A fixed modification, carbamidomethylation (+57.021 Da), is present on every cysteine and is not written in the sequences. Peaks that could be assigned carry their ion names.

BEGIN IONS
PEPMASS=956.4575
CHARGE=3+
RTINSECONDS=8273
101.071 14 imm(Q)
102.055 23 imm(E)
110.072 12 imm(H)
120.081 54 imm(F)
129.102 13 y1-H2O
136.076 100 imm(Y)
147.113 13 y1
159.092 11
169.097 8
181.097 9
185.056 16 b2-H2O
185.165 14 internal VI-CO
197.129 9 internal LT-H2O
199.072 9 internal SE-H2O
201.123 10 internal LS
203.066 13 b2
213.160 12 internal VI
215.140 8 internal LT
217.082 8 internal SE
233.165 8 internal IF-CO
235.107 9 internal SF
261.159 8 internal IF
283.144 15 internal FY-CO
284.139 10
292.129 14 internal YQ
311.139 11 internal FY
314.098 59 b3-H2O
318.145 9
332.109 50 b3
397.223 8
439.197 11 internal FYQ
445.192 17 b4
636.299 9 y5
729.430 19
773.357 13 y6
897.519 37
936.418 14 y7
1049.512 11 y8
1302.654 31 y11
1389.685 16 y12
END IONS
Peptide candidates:
* DSEIFYQFTSFLSPGVIYHCDLTK	good, 90%
Modifications: only the fixed ones
Molecular formula: C133H191N29O40S
Cleavages seen: 10 of 23
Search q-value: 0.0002
Protein: Prolyl endopeptidase (Prep, Q9QUR6)
Protein positions: 391-414
Taxon: Mus musculus
Measured neutral mass: 2866.351 Da

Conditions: Organisms in this study: Homo sapiens and Mus musculus. The study profiles the proteome of exosomes and exomeres from cancer cell lines, tissue explants, plasma and other bodily fluids to find pan-exosome markers and cancer-specific exosomal protein biomarkers. Conditions of this sample: strain: Pan02 (pancreatic cancer cell line); material: exosomes from cell culture supernatant; extract: sequential ultracentrifugation, tryptic digest. Protease: trypsin. The data were collected using HCD fragmentation.